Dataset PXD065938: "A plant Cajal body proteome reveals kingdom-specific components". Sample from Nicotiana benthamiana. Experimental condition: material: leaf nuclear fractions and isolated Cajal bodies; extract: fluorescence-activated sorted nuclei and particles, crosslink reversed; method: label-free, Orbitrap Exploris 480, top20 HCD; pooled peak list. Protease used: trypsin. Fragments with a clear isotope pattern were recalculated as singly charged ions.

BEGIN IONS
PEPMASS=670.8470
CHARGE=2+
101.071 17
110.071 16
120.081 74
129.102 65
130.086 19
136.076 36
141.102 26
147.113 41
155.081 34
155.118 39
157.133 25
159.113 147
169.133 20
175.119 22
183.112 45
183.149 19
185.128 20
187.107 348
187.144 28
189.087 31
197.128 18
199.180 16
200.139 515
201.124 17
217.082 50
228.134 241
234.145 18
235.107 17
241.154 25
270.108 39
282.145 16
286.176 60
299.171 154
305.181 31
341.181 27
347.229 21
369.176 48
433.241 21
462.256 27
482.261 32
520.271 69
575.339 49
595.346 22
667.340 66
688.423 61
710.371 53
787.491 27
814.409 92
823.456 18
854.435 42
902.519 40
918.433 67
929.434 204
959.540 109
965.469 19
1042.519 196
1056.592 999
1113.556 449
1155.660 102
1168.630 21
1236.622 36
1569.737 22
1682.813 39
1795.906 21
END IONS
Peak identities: {"imm(Q)": 101.071, "imm(F)": 120.081, "y1-H2O": 129.102, "y1-NH3": 130.086, "y1": 147.113, "int. IA-CO": 157.133, "int. IA": 185.128, "a2": 200.139, "y2-NH3": 201.124, "b2": 228.134, "int. FS": 235.107, "b3-NH3": 282.145, "b3": 299.171, "y3": 305.181, "y4": 433.241, "y5": 520.271, "y6": 667.340, "y7": 814.409, "y8": 929.434, "y9": 1042.519, "y10": 1113.556}
Putative peptide: NIALDFFSQSAK (prob. 0.99)
PTMs: none
Chemical formula: C61H93N15O19
Precursor error: +1.7 ppm
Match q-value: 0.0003
Neutral mass: 1339.679 Da